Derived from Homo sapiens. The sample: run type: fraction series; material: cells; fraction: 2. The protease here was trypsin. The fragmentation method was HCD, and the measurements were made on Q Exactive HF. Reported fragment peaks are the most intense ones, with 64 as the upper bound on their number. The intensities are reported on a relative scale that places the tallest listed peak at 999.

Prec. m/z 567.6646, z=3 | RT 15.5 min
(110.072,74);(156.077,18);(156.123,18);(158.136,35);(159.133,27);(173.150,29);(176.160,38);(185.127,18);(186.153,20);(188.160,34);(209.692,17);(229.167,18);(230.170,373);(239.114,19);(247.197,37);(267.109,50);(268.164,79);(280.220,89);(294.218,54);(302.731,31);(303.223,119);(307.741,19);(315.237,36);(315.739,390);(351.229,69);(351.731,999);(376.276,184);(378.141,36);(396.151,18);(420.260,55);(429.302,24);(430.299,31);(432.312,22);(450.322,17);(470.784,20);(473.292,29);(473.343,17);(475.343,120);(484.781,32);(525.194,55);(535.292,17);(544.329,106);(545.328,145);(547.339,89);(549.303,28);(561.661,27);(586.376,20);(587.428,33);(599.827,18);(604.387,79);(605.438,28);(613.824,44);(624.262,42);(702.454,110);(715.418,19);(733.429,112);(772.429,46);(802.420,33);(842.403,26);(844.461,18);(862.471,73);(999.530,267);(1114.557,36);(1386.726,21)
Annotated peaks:
- 376.276: y1 +K[+229.1629]
- 475.343: y2 +V
- 604.387: y3 +E
- 733.429: y4 +E
- 862.471: y5 +E
- 999.530: y6 +H
- 1114.557: y7 +N[+0.9840]
- 587.428: b1 +[+229.1629]-K[+229.1629]
- 294.218: b1++
- 702.454: b2 +N[+0.9840]
- 351.731: b2++
- 420.260: b3++ +H
- 484.781: b4++ +E
- 549.303: b5++ +E
- 613.824: b6++ +E
- 586.376: y3-H2O
- 715.418: y4-H2O
- 844.461: y5-H2O
- 561.661: precursor-H2O+++
- 239.114: int. HE-CO
- 267.109: int. HE
- 378.141: int. HEE-H2O
- 396.151: int. HEE
- 525.194: int. HEEE
- 110.072: immonium H
- 230.170: whole tag
Candidate: [+229.1629]-K[+229.1629]N[+0.9840]HEEEVK[+229.1629]
Posterior probability: 0.99
Modifications: a TMT 6/10/11-plex tag on the N-terminus, a TMT 6/10/11-plex tag on K1, deamidation on N2 and a TMT 6/10/11-plex tag on K8
Formula: C66[13C]12H128N15[15N]3O23
Monoisotopic mass: 1699.9713 Da
Error: +0.4 ppm
Backbone bonds with an ion: 7 of 7
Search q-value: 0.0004
Source protein: Keratin, type I cytoskeletal 18 (KRT18, P05783)
Protein positions: 215-222
Measured neutral mass: 1699.972 Da
Stretches of unproven order: none